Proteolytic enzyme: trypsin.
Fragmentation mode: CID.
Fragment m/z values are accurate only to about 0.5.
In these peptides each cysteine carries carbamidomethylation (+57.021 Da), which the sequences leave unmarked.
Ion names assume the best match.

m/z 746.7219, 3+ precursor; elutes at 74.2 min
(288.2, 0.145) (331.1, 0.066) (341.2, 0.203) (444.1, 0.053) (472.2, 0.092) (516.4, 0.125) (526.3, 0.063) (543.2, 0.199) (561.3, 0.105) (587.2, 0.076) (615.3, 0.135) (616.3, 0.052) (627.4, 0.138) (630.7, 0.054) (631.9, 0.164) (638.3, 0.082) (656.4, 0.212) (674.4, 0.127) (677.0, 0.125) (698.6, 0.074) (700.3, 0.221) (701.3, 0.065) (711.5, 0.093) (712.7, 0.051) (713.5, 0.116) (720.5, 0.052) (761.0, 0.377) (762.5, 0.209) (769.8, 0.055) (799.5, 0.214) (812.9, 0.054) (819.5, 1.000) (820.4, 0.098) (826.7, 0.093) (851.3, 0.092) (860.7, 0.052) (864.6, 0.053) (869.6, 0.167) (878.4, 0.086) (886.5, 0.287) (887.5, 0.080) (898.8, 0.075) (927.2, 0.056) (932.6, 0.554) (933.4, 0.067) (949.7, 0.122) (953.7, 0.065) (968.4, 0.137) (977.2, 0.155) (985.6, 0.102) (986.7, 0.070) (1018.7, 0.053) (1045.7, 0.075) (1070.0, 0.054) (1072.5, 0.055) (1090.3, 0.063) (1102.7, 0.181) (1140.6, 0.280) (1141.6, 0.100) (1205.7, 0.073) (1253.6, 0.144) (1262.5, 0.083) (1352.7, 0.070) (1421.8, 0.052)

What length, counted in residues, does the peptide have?
The peptide has 21 residues.

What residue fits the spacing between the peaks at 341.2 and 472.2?
The interval measures 131.0 and matches methionine (M), residue mass 131.0.

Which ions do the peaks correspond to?
341.2 [y3], 472.2 [y4], 587.2 [y5], 700.3 [y6], 799.5 [y7], 886.5 [y8], 985.6 [y9], 526.3 [b5], 968.4 [b9], 1140.6 [b11], 1253.6 [b12], 1352.7 [b13], 677.0 [b13^2], 720.5 [b14^2], 826.7 [b16^2], 949.7 [b18^2], 851.3 [b8-H2O], 1421.8 [b14-H2O], 711.5 [b14-H2O^2], 761.0 [b15-H2O^2], 627.4 [b6 or b12^2], 869.6 [b8 or y8-NH3], 701.3 [y6 iso1], 887.5 [y8 iso1], 986.7 [y9 iso1], 1141.6 [b11 iso1]

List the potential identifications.
APDELTLEVGDIVSVIDMPPK
Posterior probability: 0.99

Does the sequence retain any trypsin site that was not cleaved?
No, none.

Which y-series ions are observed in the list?
y3, y4, y5, y6, y7, y8 and y9.

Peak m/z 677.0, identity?
m/z 677.0 corresponds to b13^2, i.e. the first 13 residues (APDELTLEVGDIV), charge 2+.

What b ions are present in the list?
b5, b9, b11, b12, b13, b14, b16 and b18.